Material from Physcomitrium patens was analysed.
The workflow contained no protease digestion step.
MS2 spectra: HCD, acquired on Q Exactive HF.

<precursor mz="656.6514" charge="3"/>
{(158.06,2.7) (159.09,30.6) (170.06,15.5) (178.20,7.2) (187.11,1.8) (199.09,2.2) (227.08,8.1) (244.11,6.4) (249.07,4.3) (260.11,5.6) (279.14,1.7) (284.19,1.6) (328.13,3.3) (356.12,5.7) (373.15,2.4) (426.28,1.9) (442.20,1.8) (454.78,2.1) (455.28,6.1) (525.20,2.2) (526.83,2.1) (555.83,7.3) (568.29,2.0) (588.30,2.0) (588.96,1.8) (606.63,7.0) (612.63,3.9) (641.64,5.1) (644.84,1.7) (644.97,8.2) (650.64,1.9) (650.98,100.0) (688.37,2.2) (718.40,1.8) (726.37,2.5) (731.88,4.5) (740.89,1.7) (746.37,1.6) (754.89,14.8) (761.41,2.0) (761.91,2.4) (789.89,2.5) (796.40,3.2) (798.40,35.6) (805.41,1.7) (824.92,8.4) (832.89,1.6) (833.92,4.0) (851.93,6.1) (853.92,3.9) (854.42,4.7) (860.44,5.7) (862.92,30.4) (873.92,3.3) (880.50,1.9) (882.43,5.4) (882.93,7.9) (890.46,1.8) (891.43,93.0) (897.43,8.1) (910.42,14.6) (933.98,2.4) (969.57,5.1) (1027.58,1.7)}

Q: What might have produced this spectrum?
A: WGESGYLRMQRNLKDD
Match confidence: 0.99

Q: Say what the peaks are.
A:
mz,ion
249.07,y2
588.30,y9^2
644.84,y10^2
726.37,y11^2
754.89,y12^2
798.40,y13^2
862.92,y14^2
891.43,y15^2
244.11,b2
373.15,b3
860.44,b14^2
746.37,y12-NH3^2
789.89,y13-NH3^2
853.92,y14-H2O^2
854.42,y14-NH3^2
882.43,y15-H2O^2
882.93,y15-NH3^2
851.93,b14-NH3^2
650.64,precursor-H2O^3
650.98,precursor-NH3^3
159.09,immonium W